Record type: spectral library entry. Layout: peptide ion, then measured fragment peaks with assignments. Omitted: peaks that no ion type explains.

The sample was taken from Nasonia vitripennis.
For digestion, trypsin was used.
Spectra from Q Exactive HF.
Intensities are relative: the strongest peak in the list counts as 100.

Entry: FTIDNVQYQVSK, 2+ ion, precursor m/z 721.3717
pk 101.071 13 [imm. Q]
pk 120.081 100 [imm. F]
pk 129.102 67 [y1-H2O]
pk 130.086 17 [y1-NH3]
pk 136.076 42 [imm. Y]
pk 147.113 31 [y1]
pk 187.144 32 [TI-CO internal]
pk 197.128 8 [TI-H2O internal]
pk 201.123 14 [ID-CO internal]
pk 215.139 12 [TI internal]
pk 221.128 59 [a2]
pk 228.134 13 [VQ internal]
pk 229.117 12 [ID internal]
pk 231.114 35 [b2-H2O]
pk 234.145 36 [y2]
pk 249.123 41 [b2]
pk 333.213 17 [y3]
pk 343.159 11 [IDN internal]
pk 344.198 15 [b3-H2O]
pk 420.187 8 [QYQ internal]
pk 461.273 14 [y4]
pk 477.232 8 [b4]
pk 574.255 8 [b5-NH3]
pk 624.336 31 [y5]
pk 712.355 9 [prec-H2O++]
pk 734.378 7 [y6-H2O]
pk 735.371 15 [y6-NH3]
pk 752.394 43 [y6]
pk 851.466 18 [y7]
pk 965.509 24 [y8]
pk 1063.513 7 [y9-NH3]
pk 1080.530 50 [y9]
pk 1193.620 29 [y10]
How sure: 0.99

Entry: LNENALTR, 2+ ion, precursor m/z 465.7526
pk 74.061 15 [imm. T]
pk 84.045 25 [imm. E-H2O]
pk 86.097 100 [imm. L/I]
pk 87.056 8 [imm. N]
pk 102.055 11 [imm. E]
pk 112.087 3 [imm. R-NH3]
pk 175.119 18 [y1]
pk 200.138 3 [a2]
pk 211.108 6 [b2-NH3]
pk 228.135 9 [b2]
pk 276.166 6 [y2]
pk 389.252 6 [y3]
pk 457.242 9 [prec-NH3++]
pk 460.286 6 [y4]
pk 574.329 11 [y5]
pk 703.369 14 [y6]
pk 817.406 3 [y7]
How sure: 0.99

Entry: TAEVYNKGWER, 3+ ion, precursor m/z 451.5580
pk 102.055 17 [imm. E]
pk 136.076 69 [imm. Y]
pk 145.097 100 [a2]
pk 155.082 9 [b2-H2O]
pk 173.092 51 [b2]
pk 175.119 39 [y1]
pk 395.202 10 [y6++]
pk 476.735 28 [y7++]
pk 526.268 20 [y8++]
pk 547.260 54 [y4]
pk 581.784 19 [y9-H2O++]
pk 590.792 22 [y9++]
pk 626.302 26 [y10++]
pk 675.351 25 [y5]
pk 789.397 25 [y6]
pk 952.463 19 [y7]
How sure: 0.99

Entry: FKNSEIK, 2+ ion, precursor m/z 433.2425
pk 84.045 2 [imm. E-H2O]
pk 84.081 17 [imm. K-NH3]
pk 86.097 10 [imm. L/I]
pk 102.055 3 [imm. E]
pk 120.081 41 [imm. F]
pk 129.102 100 [y1-H2O]
pk 130.086 10 [y1-NH3]
pk 147.113 20 [y1]
pk 202.082 7 [NS internal]
pk 242.185 1 [y2-H2O]
pk 259.144 2 [b2-NH3]
pk 260.196 21 [y2]
pk 276.170 8 [b2]
pk 331.124 9 [NSE internal]
pk 351.194 5 [y6-NH3++]
pk 359.708 12 [y6++]
pk 390.212 2 [b3]
pk 424.731 2 [prec-NH3++]
pk 444.209 3 [NSEI internal]
pk 459.220 1 [KNSE internal]
pk 476.271 7 [y4]
pk 572.306 2 [y5-H2O]
pk 573.289 4 [y5-NH3]
pk 590.314 32 [y5]
pk 606.290 3 [b5]
pk 718.402 5 [y6]
How sure: 0.99